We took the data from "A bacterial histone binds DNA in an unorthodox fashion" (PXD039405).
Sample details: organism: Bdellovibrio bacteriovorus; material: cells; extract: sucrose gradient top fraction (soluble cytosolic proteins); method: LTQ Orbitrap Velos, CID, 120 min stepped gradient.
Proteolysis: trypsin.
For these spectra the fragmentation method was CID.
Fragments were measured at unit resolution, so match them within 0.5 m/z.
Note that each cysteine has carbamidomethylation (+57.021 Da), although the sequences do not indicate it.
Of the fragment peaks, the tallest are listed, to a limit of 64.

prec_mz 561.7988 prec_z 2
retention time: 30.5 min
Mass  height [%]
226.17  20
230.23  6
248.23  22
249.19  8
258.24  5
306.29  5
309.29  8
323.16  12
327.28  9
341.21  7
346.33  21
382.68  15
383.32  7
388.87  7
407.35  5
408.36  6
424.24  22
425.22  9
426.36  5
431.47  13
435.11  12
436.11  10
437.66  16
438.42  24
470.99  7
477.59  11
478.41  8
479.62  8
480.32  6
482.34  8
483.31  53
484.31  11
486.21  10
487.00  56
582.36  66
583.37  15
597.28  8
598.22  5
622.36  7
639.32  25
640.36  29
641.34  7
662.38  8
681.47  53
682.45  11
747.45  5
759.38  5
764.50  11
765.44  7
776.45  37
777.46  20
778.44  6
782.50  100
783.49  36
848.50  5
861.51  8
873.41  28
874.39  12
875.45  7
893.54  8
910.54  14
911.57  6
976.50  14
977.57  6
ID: DPQTVVHAQK 99%
PTMs: none
Chemical formula: C48H79N15O16
Theoretical neutral mass: 1121.5829 Da
Protein: NadR/Ttd14 AAA domain-containing protein (B9G79_07265, A0A1Z3N7F6)
Location: 52-61
Species: Bdellovibrio bacteriovorus
Stretches of unproven order: D1-P2
Labelled peaks:
y2-17 258.24
b3-18 323.16
b3 341.21
y3 346.33
b4-18 424.24
y4 483.31
y4 isotope 484.31
y5 582.36
y5 isotope 583.37
b6-18 622.36
b6 640.36
b6 isotope 641.34
y6 681.47
y6 isotope 682.45
b7-18 759.38
y7-18 764.50
y7 782.50
y7 isotope 783.49
b8 848.50
y8-17 893.54
y8 910.54
y8 isotope 911.57
b9 976.50
b9 isotope 977.57